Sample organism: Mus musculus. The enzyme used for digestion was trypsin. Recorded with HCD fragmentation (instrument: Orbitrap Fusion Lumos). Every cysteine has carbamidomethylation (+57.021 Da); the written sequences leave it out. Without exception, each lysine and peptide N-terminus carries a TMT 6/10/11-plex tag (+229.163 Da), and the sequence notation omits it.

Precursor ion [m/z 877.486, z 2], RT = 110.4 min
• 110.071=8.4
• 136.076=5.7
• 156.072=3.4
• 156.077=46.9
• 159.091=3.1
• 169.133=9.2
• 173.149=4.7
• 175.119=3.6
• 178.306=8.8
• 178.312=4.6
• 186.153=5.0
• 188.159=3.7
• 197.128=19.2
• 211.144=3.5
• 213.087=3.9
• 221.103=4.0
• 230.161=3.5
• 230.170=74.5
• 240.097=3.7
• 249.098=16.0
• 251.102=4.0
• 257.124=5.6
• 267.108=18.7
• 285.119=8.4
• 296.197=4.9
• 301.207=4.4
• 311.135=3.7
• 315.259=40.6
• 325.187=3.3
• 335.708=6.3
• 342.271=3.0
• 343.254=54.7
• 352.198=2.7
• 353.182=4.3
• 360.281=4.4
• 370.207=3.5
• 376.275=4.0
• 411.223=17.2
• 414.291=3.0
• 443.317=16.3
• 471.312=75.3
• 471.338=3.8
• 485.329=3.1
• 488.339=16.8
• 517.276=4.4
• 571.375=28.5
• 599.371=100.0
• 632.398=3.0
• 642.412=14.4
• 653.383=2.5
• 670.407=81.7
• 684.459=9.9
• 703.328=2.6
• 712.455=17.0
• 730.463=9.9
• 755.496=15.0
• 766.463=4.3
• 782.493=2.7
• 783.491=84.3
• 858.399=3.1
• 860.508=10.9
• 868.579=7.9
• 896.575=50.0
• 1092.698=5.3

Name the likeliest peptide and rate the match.
LQQALLPVVDYEH [99%]

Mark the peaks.
156.08: y1 +H, 285.12: y2 +E, 858.40: y7, 343.25: b1 +L, 471.31: b2 +Q, 599.37: b3 +Q, 670.41: b4 +A, 783.49: b5 +L, 896.58: b6 +L, 1092.70: b8 +PV, 267.11: y2-H2O, 653.38: b4-NH3, 766.46: b5-NH3, 315.26: a1, 443.32: a2, 571.38: a3, 642.41: a4, 755.50: a5, 868.58: a6, 169.13: int. PV-CO, 197.13: int. PV, 211.14: int. LP, 257.12: int. QQ, 296.20: int. PVV, 411.22: int. PVVD, 703.33: int. PVVDYE, 110.07: immonium H, 136.08: immonium Y, 230.17: cleaved tag

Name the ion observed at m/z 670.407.
That's b4 at m/z 670.407, in other words the first 4 residues (LQQA), charge 1+.

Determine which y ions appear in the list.
y1, y2 and y7.